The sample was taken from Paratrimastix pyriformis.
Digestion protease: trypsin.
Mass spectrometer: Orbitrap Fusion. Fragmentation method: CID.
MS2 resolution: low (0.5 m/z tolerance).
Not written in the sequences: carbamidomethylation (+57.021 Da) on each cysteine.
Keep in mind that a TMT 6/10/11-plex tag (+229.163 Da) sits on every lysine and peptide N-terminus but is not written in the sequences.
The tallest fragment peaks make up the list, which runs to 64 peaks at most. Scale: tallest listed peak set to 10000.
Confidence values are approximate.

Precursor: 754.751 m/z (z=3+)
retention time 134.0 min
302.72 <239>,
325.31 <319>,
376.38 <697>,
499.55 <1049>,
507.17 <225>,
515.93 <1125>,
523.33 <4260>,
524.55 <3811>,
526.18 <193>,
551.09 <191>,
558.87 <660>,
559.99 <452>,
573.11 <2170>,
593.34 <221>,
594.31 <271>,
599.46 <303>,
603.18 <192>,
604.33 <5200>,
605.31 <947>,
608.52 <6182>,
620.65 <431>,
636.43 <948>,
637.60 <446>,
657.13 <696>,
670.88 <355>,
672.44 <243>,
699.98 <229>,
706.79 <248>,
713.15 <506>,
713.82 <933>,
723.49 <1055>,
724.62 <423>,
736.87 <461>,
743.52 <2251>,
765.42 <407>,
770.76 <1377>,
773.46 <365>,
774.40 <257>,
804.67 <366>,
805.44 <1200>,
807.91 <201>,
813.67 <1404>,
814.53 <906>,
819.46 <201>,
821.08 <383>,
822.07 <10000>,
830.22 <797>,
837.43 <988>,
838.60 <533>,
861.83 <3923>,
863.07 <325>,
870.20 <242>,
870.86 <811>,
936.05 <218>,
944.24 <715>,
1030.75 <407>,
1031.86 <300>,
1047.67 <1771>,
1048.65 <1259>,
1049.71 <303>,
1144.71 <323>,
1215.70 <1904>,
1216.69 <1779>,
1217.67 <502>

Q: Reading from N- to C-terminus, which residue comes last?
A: K = lysine.

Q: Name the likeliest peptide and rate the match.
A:
1. LIHCEDFAPLNSIFK (almost certain, 99%)

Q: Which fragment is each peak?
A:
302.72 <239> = unassigned,
325.31 <319> = unassigned,
376.38 <697> = y1,
499.55 <1049> = b6++,
507.17 <225> = unassigned,
515.93 <1125> = unassigned,
523.33 <4260> = y2,
524.55 <3811> = unassigned,
526.18 <193> = unassigned,
551.09 <191> = unassigned,
558.87 <660> = unassigned,
559.99 <452> = unassigned,
573.11 <2170> = b7++,
593.34 <221> = b3,
594.31 <271> = unassigned,
599.46 <303> = unassigned,
603.18 <192> = unassigned,
604.33 <5200> = unassigned,
605.31 <947> = unassigned,
608.52 <6182> = b8++,
620.65 <431> = unassigned,
636.43 <948> = y3,
637.60 <446> = y3 isotope,
657.13 <696> = unassigned,
670.88 <355> = unassigned,
672.44 <243> = unassigned,
699.98 <229> = unassigned,
706.79 <248> = unassigned,
713.15 <506> = unassigned,
713.82 <933> = b10++,
723.49 <1055> = y4,
724.62 <423> = y4 isotope,
736.87 <461> = unassigned,
743.52 <2251> = unassigned,
765.42 <407> = unassigned,
770.76 <1377> = b11++,
773.46 <365> = unassigned,
774.40 <257> = unassigned,
804.67 <366> = unassigned,
805.44 <1200> = unassigned,
807.91 <201> = unassigned,
813.67 <1404> = b12++,
814.53 <906> = unassigned,
819.46 <201> = y5-H2O,
821.08 <383> = unassigned,
822.07 <10000> = unassigned,
830.22 <797> = unassigned,
837.43 <988> = y5,
838.60 <533> = y5 isotope,
861.83 <3923> = unassigned,
863.07 <325> = unassigned,
870.20 <242> = unassigned,
870.86 <811> = b13++,
936.05 <218> = unassigned,
944.24 <715> = b14++,
1030.75 <407> = unassigned,
1031.86 <300> = unassigned,
1047.67 <1771> = y7,
1048.65 <1259> = y7 isotope,
1049.71 <303> = unassigned,
1144.71 <323> = b7,
1215.70 <1904> = b8,
1216.69 <1779> = b8 isotope,
1217.67 <502> = unassigned